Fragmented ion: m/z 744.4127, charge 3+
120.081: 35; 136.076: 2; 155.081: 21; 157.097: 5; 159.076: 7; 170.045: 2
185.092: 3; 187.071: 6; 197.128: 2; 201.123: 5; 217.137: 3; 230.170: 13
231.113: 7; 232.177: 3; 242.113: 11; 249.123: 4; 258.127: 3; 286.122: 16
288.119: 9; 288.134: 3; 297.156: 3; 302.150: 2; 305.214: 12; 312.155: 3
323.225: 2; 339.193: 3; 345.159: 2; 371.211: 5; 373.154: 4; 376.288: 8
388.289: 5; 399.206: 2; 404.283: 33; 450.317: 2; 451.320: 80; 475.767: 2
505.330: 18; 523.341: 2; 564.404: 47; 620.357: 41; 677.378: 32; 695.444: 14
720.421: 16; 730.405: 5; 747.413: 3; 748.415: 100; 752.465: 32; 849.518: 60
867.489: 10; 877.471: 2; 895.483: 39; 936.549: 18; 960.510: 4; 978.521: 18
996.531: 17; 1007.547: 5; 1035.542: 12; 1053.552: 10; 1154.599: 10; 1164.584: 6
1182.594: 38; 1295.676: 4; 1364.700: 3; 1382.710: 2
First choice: [TMTpro]-VTN[Deamidated]GAFTGEISPGMIK[TMTpro], probability 99%
PTMs: a TMTpro tag on the N-terminus, deamidation on N3 and a TMTpro tag on K16 | Bond coverage: 15 of 15 | Organism: Mus musculus | Measured neutral mass: 2230.216 Da | Order taken from the database: none
Fragment ions:
120.081: 35 [immonium F]; 136.076: 2 [n/a]; 155.081: 21 [int. PG]; 157.097: 5 [int. SP-CO]; 159.076: 7 [int. TG]; 170.045: 2 [n/a]
185.092: 3 [int. SP]; 187.071: 6 [int. GE]; 197.128: 2 [n/a]; 201.123: 5 [int. IS]; 217.137: 3 [n/a]; 230.170: 13 [n/a]
231.113: 7 [int. FT-H2O]; 232.177: 3 [n/a]; 242.113: 11 [int. SPG]; 249.123: 4 [int. FT]; 258.127: 3 [n/a]; 286.122: 16 [int. PGM]
288.119: 9 [int. TGE]; 288.134: 3 [n/a]; 297.156: 3 [n/a]; 302.150: 2 [int. GMI]; 305.214: 12 [intact tag]; 312.155: 3 [n/a]
323.225: 2 [n/a]; 339.193: 3 [n/a]; 345.159: 2 [n/a]; 371.211: 5 [n/a]; 373.154: 4 [int. SPGM]; 376.288: 8 [a1]
388.289: 5 [n/a]; 399.206: 2 [int. PGMI]; 404.283: 33 [b1]; 450.317: 2 [n/a]; 451.320: 80 [y1]; 475.767: 2 [n/a]
505.330: 18 [b2]; 523.341: 2 [n/a]; 564.404: 47 [y2]; 620.357: 41 [b3]; 677.378: 32 [b4]; 695.444: 14 [y3]
720.421: 16 [a5]; 730.405: 5 [b5-H2O]; 747.413: 3 [n/a]; 748.415: 100 [b5]; 752.465: 32 [y4]; 849.518: 60 [y5]
867.489: 10 [a6]; 877.471: 2 [b6-H2O]; 895.483: 39 [b6]; 936.549: 18 [y6]; 960.510: 4 [n/a]; 978.521: 18 [b7-H2O]
996.531: 17 [b7]; 1007.547: 5 [n/a]; 1035.542: 12 [b8-H2O]; 1053.552: 10 [b8]; 1154.599: 10 [a9]; 1164.584: 6 [b9-H2O]
1182.594: 38 [b9]; 1295.676: 4 [b10]; 1364.700: 3 [b11-H2O]; 1382.710: 2 [b11]

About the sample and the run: The sample analysed here came from Mus musculus. Cell lysis in SDS/TEAB, S-trap trypsin digestion, TMTpro labelling, basic pH fractionation into 12 concatenated fractions; part analysed as total proteome, rest Fe-NTA phosphopeptide enriched; nanoLC C18 120 min gradient, Orbitrap Eclipse DDA. Sample details: material: chondrocytes; extract: total protein (unenriched); fraction: 06. The proteins were cleaved with trypsin.